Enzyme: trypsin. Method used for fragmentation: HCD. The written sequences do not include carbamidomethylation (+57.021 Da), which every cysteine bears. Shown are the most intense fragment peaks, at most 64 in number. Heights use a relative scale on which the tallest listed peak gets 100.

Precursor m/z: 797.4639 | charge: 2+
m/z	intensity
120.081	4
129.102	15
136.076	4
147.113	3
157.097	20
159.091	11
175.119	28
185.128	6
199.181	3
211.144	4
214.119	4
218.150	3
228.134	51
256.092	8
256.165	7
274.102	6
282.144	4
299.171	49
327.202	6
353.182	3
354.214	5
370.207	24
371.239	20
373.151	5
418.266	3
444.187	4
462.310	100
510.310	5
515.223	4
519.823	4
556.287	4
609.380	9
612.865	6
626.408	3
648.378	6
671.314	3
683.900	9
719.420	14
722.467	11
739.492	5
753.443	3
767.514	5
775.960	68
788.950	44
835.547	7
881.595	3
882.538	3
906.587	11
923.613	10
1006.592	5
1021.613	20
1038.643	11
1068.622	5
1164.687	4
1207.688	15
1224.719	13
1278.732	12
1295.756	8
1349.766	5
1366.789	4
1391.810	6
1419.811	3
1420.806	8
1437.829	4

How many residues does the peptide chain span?
A total of 14 residues.

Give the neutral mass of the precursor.
1592.913 Da, the result of (m/z minus 1.00728) times 2.

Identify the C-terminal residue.
That is arginine (R).

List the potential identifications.
[Carbamyl]-LAAAWDALIVRPVR
ID confidence: secure, 99%

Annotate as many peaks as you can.
175.119 → y1
371.239 → y3
626.408 → y5
739.492 → y6
923.613 → y8
462.310 → y8++
1038.643 → y9
519.823 → y9++
1224.719 → y10
612.865 → y10++
1295.756 → y11
648.378 → y11++
1366.789 → y12
683.900 → y12++
1437.829 → y13
719.420 → y13++
157.097 → b1
228.134 → b2
299.171 → b3
370.207 → b4
556.287 → b5
671.314 → b6
1419.811 → b13
354.214 → y3-NH3
510.310 → y4-NH3
609.380 → y5-NH3
722.467 → y6-NH3
835.547 → y7-NH3
906.587 → y8-NH3
1021.613 → y9-NH3
1207.688 → y10-NH3
1278.732 → y11-NH3
1349.766 → y12-NH3
1420.806 → y13-NH3
129.102 → a1
1391.810 → a13
788.950 → parent-NH3++
185.128 → AL internal
214.119 → AAA internal
373.151 → AWD internal
444.187 → AAWD internal
159.091 → Imm-W